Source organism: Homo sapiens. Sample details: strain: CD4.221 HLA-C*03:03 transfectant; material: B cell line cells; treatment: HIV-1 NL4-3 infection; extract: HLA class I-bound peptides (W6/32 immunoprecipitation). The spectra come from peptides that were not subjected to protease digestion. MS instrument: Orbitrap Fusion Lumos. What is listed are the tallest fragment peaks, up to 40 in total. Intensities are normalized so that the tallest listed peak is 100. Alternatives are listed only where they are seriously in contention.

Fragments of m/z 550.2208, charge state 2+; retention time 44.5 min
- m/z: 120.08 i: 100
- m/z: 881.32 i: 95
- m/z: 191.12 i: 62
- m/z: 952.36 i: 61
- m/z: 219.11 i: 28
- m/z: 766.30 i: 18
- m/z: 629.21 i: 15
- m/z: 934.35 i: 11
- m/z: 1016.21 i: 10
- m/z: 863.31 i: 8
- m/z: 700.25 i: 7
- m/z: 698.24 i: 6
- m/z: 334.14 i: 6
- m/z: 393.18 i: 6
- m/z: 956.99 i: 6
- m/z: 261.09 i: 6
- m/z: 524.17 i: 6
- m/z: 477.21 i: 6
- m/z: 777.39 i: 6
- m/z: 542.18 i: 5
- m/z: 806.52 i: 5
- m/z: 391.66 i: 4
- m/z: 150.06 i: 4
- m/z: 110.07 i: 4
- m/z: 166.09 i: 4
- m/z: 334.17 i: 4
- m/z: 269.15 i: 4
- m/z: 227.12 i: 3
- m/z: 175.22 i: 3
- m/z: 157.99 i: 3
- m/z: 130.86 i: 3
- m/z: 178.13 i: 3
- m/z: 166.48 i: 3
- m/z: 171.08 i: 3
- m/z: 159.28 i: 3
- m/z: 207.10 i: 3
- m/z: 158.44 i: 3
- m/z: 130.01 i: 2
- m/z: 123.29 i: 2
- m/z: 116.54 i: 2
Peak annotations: 166.09 (y1 +F) | 477.21 (y4 +HSS) | 766.30 (y7 +SDS) | 881.32 (y8 +D) | 952.36 (y9 +A) | 219.11 (b2 +FA) | 334.14 (b3 +D) | 934.35 (b9) | 863.31 (y8-H2O) | 191.12 (a2) | 110.07 (imm. H) | 120.08 (imm. F)
ID: FADSDSHSSF (0.99)
Modified residues: none
Chemical formula: C47H62N12O19
Calculated monoisotopic mass: 1098.4254 Da
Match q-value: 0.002
Residues the ladder does not order: S4-S6, H7-S9